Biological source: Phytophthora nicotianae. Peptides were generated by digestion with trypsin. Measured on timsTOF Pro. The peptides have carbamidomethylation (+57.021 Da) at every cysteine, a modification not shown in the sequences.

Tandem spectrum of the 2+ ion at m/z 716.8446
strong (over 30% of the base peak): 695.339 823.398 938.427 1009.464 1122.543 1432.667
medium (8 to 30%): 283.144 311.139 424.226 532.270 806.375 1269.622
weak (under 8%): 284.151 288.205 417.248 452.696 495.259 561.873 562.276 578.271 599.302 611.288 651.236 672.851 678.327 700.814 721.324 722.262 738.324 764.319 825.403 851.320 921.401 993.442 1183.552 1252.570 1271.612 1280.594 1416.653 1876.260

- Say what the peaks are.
  288.21 is y2; 417.25 is y3; 532.27 is y4; 695.34 is y5; 823.40 is y6; 938.43 is y7; 1009.46 is y8; 1122.54 is y9; 1269.62 is y10; 311.14 is b2; 424.23 is b3; 495.26 is b4; 806.38 is y6-17; 921.40 is y7-17; 721.32 is b6-17; 283.14 is a2

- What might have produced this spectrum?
  YFLADQYDELR
Certainty: confident, 99%

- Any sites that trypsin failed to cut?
  None.

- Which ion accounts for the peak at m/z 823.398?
  The peak at m/z 823.398 is y6: the last 6 residues (QYDELR), charge 1+.

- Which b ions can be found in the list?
  b2, b3 and b4.